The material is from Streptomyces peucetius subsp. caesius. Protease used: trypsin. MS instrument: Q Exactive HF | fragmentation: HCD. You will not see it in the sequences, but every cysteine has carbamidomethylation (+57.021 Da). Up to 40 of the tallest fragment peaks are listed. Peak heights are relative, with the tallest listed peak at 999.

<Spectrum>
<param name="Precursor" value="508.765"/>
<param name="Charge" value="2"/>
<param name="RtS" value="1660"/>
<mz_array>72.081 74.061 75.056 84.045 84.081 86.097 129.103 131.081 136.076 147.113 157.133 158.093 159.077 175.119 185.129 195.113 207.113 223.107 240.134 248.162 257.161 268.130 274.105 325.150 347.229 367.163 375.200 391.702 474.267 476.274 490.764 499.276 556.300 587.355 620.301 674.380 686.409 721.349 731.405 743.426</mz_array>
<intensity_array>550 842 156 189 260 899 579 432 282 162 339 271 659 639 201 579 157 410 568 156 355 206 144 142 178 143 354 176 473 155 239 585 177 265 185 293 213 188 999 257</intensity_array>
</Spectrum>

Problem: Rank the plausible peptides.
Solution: TGDGPLEVTK
Match confidence: highly likely

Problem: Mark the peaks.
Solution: 72.081: Imm-V; 74.061: a_1; 84.045: Imm-E-H2O; 84.081: Imm-K-NH3; 86.097: Imm-L/I; 129.103: y_1-H2O; 131.081: a_2; 147.113: y_1; 159.077: b_2; 248.162: y_2; 274.105: b_3; 347.229: y_3; 476.274: y_4; 686.409: y_6; 743.426: y_7

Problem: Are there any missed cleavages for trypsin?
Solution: There are none.